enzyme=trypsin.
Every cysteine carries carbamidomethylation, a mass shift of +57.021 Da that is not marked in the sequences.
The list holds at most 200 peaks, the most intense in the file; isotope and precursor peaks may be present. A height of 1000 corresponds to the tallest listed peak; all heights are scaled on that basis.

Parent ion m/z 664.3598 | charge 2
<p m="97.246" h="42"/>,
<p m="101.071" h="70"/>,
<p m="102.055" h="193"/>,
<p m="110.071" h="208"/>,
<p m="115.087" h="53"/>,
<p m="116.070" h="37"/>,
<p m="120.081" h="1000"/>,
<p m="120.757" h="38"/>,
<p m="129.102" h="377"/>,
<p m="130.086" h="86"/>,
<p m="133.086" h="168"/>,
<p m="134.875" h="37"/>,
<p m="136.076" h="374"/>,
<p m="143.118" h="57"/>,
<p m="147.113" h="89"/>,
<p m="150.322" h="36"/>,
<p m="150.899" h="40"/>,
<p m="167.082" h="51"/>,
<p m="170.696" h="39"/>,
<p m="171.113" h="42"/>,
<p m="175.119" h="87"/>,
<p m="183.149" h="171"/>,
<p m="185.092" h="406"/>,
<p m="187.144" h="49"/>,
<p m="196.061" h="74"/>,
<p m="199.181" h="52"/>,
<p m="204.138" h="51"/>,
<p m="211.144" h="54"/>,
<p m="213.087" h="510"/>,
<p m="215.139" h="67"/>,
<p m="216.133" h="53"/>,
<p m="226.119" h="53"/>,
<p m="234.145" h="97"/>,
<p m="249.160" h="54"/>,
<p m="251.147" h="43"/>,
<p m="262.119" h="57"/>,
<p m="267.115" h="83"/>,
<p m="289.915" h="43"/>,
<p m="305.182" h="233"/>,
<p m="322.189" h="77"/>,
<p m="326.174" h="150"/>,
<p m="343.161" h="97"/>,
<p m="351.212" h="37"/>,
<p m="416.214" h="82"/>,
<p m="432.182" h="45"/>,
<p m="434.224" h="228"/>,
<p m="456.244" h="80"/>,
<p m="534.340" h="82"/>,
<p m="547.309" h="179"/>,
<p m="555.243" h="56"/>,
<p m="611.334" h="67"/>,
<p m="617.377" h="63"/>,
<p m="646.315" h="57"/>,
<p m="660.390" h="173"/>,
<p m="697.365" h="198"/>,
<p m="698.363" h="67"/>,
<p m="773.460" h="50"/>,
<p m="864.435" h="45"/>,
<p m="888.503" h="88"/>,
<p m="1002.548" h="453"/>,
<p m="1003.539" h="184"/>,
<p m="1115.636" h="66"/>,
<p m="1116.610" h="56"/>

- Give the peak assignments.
  147.113 y1
234.145 y2
305.182 y3
434.224 y4
547.309 y5
660.390 y6
888.503 y8
1002.548 y9
1115.636 y10
213.087 b2
326.174 b3
555.243 b5
129.102 y1-H2O
130.086 y1-NH3
216.133 y2-H2O
416.214 y4-H2O
322.189 y6-NH3²⁺
185.092 a2
343.161 IND internal
456.244 INDL internal
102.055 immonium E
1003.539 y9+i

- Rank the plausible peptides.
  {"DPINDLLIEASK": 0.99}